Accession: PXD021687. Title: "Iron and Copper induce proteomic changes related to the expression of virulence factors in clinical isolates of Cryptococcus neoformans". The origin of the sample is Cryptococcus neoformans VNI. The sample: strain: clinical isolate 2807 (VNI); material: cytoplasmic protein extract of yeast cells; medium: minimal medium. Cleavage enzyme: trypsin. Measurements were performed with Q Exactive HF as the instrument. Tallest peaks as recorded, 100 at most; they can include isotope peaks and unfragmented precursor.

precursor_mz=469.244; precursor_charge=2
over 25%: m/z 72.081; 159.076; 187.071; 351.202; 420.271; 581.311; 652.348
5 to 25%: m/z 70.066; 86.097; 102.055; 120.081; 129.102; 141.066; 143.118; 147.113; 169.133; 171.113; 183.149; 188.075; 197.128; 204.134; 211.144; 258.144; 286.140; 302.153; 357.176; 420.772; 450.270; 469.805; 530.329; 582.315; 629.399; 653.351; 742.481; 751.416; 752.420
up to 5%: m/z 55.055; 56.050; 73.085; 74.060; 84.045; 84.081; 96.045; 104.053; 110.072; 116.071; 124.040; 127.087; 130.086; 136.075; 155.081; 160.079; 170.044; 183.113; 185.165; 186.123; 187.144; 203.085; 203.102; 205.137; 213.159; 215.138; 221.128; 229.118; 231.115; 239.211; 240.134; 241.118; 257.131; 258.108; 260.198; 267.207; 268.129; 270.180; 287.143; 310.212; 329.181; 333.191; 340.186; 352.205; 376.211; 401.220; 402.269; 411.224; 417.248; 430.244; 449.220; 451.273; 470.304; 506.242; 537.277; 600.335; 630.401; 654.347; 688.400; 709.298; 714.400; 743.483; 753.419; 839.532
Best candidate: GEVAMVFGK
Probability: 0.99
Not ruled out: none
PTMs: none
Share of listed intensity explained: 69%
Protein: Carboxymethylenebutenolidase (CNAG_00662, J9VHD5)
Residues whose order the peaks leave open: G1-E2
Matched peaks:
72.081: imm V
73.085: imm V iso1
84.045: imm E-18
84.081: imm K-17
102.055: imm E
104.053: imm M
120.081: imm F
129.102: y1-18
130.086: y1-17
143.118: int. VA-28
147.113: y1
159.076: a2
160.079: a2 iso1
171.113: int. VA
186.123: y2-18
187.071: b2
188.075: b2 iso1
203.085: int. AM
204.134: y2
205.137: y2 iso1
229.118: int. EV
231.115: int. MV
258.144: a3
268.129: b3-18
286.140: b3
287.143: b3 iso1
302.153: int. VAM
329.181: a4
333.191: y3-18
351.202: y3
352.205: y3 iso1
357.176: b4
376.211: y7(2+)
401.220: int. VAMV
449.220: int. AMVF
450.270: y4
451.273: y4 iso1
581.311: y5
582.315: y5 iso1
652.348: y6
653.351: y6 iso1
751.416: y7
752.420: y7 iso1
753.419: y7 iso2
Probably mixed in: VPLVQAALK, 2+, precursor 469.81. Ions: b2 197.128, y2 260.198, b3 310.212, y4 402.269, y5 530.329, y6 629.399, y7 742.481, y8 839.532